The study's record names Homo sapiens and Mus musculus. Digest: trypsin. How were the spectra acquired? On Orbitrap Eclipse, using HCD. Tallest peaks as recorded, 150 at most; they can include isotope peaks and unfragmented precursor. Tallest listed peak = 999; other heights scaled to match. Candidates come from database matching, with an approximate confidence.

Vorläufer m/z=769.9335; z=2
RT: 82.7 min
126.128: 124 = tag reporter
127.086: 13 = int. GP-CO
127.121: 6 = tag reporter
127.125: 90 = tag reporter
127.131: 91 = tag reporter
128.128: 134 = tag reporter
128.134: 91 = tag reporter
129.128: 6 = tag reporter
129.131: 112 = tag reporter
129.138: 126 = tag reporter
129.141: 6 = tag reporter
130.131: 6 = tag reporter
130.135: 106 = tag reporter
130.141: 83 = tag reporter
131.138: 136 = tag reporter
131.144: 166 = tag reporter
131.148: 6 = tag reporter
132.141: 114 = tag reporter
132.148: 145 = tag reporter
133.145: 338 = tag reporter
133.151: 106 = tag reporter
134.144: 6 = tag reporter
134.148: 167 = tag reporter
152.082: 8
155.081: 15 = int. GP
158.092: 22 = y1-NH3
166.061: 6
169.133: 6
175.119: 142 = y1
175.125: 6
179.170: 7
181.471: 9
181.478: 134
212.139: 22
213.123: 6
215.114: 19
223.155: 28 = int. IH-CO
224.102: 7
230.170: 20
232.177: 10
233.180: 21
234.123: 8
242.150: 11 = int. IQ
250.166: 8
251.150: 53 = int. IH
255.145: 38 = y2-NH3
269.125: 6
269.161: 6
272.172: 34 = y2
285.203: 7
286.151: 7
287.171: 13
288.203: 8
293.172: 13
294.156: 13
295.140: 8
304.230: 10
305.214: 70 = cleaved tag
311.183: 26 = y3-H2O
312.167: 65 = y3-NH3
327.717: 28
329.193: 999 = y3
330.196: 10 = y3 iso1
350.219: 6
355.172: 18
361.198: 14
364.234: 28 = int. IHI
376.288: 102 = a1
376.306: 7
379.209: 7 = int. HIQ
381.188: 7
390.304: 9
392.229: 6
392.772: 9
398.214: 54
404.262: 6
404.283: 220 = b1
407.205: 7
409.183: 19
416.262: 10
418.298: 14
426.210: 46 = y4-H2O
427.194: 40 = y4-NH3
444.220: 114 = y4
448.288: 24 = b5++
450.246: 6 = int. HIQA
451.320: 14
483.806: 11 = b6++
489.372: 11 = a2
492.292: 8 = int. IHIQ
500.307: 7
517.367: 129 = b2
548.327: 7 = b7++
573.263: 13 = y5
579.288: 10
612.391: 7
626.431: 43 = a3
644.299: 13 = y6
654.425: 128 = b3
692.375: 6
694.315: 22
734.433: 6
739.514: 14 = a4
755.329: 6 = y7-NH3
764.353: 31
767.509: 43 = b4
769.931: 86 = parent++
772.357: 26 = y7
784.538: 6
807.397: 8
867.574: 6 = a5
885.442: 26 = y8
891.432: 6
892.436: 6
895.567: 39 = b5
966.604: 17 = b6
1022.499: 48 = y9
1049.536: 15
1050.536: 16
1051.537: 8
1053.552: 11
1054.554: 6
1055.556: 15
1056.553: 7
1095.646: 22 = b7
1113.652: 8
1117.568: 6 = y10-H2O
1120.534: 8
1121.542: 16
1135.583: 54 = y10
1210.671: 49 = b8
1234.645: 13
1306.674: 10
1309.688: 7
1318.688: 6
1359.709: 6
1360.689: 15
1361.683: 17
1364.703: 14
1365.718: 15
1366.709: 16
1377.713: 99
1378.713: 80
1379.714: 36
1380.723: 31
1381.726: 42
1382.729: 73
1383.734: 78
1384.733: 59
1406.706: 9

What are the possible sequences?
[+304.2071]-VIHIQAEN[+0.9840]GPR [99%]

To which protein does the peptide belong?
Hyaluronan and proteoglycan link protein 1 (Hapln1, Q9QUP5, Mus musculus), residues 31 to 41.

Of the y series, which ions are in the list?
y1, y2, y3, y4, y5, y6, y7, y8, y9 and y10.